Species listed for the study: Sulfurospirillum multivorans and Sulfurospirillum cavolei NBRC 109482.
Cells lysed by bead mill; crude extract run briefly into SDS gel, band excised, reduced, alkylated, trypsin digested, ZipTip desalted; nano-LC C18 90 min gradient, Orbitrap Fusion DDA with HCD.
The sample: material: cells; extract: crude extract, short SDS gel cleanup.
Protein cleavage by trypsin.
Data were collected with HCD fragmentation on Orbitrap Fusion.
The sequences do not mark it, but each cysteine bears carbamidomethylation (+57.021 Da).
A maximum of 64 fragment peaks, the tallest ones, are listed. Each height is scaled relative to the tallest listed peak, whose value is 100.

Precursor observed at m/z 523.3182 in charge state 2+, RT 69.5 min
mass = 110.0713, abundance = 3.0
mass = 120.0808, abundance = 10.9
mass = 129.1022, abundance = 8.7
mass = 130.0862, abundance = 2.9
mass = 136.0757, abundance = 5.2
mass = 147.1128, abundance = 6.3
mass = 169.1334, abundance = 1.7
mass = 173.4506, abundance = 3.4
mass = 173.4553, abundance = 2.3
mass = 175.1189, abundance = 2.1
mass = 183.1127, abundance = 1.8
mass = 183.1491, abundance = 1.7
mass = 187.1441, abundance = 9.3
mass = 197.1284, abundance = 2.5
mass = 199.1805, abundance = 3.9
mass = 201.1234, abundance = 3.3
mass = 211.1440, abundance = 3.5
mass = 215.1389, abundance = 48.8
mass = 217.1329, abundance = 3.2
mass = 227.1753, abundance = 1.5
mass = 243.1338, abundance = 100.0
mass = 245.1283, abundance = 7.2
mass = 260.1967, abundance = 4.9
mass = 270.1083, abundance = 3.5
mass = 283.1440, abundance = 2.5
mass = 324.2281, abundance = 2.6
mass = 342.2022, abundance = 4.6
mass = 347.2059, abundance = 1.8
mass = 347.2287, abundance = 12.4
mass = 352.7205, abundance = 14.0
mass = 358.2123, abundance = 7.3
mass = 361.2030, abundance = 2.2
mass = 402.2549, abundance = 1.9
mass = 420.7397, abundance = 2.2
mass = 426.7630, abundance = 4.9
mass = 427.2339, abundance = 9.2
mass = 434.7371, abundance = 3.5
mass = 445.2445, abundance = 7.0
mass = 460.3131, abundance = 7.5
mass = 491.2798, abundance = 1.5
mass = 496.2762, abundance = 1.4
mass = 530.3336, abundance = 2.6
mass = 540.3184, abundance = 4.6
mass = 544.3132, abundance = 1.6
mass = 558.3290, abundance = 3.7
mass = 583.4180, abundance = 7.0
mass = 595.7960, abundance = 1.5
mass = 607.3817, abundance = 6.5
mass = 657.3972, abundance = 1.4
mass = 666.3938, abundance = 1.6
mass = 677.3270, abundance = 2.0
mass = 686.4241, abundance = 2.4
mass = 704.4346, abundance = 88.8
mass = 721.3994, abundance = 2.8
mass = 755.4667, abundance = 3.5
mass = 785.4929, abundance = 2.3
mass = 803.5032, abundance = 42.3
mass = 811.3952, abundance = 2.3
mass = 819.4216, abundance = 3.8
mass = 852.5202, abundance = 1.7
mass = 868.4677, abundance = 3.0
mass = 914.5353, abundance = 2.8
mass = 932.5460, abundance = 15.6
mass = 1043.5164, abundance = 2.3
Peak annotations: y1+ +K = 147.11, y2+ +L = 260.20, y3+ +S = 347.23, y4+ +L = 460.31, y5+ +F = 607.38, y6+ +P = 704.43, y6++ = 352.72, y7+ +V = 803.50, y7++ = 402.25, y8+ +E = 932.55, b2+ +IE = 243.13, b3+ +V = 342.20, y1-H2O+ = 129.10, y1-NH3+ = 130.09, y6-H2O+ = 686.42, y7-H2O+ = 785.49, y8-H2O+ = 914.54, a2+ = 215.14, int VP-CO = 169.13, int LS-H2O = 183.11, int VP = 197.13, int LS = 201.12, int PF-CO = 217.13, int PF = 245.13, int PFL = 358.21, int PFLS = 445.24, int PFLSL = 558.33, imm F = 120.08
First choice: IEVPFLSLK (99%)
Chemical formula: C51H84N10O13
Calculated mass: 1044.6219 Da
Precursor mass error: -0.1 ppm
Share of listed intensity explained: 79%
Cleavages seen: 8 of 8
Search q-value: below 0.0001
Precursor neutral mass: 1044.622 Da
Stretches of unproven order: none